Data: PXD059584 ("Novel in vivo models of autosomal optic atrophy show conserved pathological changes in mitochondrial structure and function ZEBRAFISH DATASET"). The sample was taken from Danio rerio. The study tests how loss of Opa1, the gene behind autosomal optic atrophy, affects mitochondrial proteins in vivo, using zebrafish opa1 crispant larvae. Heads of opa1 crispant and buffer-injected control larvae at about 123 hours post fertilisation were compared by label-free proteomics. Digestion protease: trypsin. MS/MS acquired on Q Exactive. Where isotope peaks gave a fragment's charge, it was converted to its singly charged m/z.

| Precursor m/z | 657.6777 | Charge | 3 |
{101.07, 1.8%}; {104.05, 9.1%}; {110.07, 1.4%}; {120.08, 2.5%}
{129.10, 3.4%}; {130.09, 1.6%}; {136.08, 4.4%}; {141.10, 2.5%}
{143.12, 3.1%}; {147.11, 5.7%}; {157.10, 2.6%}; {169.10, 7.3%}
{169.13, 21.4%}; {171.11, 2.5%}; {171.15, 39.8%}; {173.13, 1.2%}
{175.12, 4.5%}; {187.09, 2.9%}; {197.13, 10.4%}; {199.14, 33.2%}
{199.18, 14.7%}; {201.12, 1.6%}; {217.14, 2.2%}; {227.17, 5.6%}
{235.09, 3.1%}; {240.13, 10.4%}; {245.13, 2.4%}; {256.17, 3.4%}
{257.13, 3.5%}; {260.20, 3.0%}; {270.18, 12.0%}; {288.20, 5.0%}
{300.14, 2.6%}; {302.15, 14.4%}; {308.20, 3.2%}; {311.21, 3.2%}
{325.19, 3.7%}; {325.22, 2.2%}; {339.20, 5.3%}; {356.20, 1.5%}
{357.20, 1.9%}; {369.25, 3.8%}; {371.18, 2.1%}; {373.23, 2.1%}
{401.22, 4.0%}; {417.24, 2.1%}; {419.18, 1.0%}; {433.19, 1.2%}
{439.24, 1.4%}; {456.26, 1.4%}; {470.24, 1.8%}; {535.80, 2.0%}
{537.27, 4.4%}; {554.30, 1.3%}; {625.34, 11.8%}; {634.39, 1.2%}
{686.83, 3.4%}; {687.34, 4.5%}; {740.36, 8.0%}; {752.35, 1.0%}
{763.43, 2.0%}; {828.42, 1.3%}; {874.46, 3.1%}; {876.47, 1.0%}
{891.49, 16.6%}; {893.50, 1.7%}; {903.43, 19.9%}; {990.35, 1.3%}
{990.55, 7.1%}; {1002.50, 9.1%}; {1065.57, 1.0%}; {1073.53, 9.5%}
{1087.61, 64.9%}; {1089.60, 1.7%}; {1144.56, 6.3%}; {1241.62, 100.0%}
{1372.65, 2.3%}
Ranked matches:
1. VVVGLMMPAAVYDAHELR (0.99)
Mods: none; Monoisotopic mass: 1970.0118 Da; Mass error: -0.3 ppm; Explained intensity: 63%; Cleavages seen: 14 of 17; Protein match: Annexin A4 isoform X1 (anxa4, A0AC58GJ28); Position in protein: 81-98; Organism: Danio rerio; Stretches of unproven order: V3-L5
Marked peaks:
m/z 104.05: imm(M)
m/z 110.07: imm(H)
m/z 129.10: VG-CO internal
m/z 136.08: imm(Y)
m/z 141.10: PA-CO internal
m/z 143.12: GL-CO internal
m/z 157.10: VG internal
m/z 169.10: PA internal
m/z 171.11: GL internal
m/z 171.15: a2
m/z 175.12: y1
m/z 199.14: b2
m/z 217.14: LM-CO internal
m/z 240.13: PAA internal
m/z 245.13: LM internal
m/z 256.17: VVG internal
m/z 270.18: VGL internal
m/z 288.20: y2
m/z 300.14: MPA internal
m/z 302.15: GLM internal
m/z 339.20: PAAV internal
m/z 369.25: VVGL internal
m/z 371.18: MPAA internal
m/z 401.22: VGLM internal
m/z 417.24: y3
m/z 433.19: GLMM internal
m/z 537.27: y9 2+
m/z 554.30: y4
m/z 625.34: y5
m/z 686.83: y12 2+
m/z 740.36: y6
m/z 752.35: y13 2+
m/z 903.43: y7
m/z 1002.50: y8
m/z 1073.53: y9
m/z 1144.56: y10
m/z 1241.62: y11
m/z 1372.65: y12